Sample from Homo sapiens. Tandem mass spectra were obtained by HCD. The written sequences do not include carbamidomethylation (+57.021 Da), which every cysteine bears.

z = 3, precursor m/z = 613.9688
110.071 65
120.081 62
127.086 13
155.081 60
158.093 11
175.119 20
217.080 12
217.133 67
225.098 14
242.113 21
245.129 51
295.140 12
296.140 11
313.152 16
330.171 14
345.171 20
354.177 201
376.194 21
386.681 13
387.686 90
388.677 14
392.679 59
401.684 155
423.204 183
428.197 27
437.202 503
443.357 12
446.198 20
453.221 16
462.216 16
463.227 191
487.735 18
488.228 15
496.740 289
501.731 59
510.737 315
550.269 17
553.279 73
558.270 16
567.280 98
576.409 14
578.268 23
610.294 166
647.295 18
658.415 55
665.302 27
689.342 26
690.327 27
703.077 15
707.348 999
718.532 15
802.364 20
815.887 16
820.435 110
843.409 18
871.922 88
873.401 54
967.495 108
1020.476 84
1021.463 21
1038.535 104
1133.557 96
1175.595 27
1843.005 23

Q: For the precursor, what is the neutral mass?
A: From (m/z − 1.00728) × 3 we get 1838.885 Da.

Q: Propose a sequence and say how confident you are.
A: PGSAQHSHAFLPFSGGSR (prob. 99%)

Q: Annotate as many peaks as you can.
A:
175.119	y1 +R
376.194	y4 +GGS
463.227	y5 +S
610.294	y6 +F
707.348	y7 +P
354.177	y7(2+)
820.435	y8 +L
967.495	y9 +F
1038.535	y10 +A
1175.595	y11 +H
843.409	y16(2+)
871.922	y17(2+) +G
155.081	b2 +PG
242.113	b3 +S
313.152	b4 +A
578.268	b6 +QH
665.302	b7 +S
802.364	b8 +H
401.684	b8(2+)
873.401	b9 +A
437.202	b9(2+)
1020.476	b10 +F
510.737	b10(2+)
1133.557	b11 +L
567.280	b11(2+)
689.342	b13(2+) +PF
158.093	y1-17
245.129	y2-17
446.198	y5-17
690.327	y7-17
345.171	y7-18(2+)
295.140	b4-18
423.204	b5-18
647.295	b7-18
392.679	b8-18(2+)
428.197	b9-18(2+)
501.731	b10-18(2+)
558.270	b11-18(2+)
127.086	a2
225.098	int HS
110.071	Imm-H
120.081	Imm-F

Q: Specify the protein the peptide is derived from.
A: Cytochrome P450 4A11 (CYP4A11, Q02928), residues 438 to 455 (other genes whose proteins hold it: 1).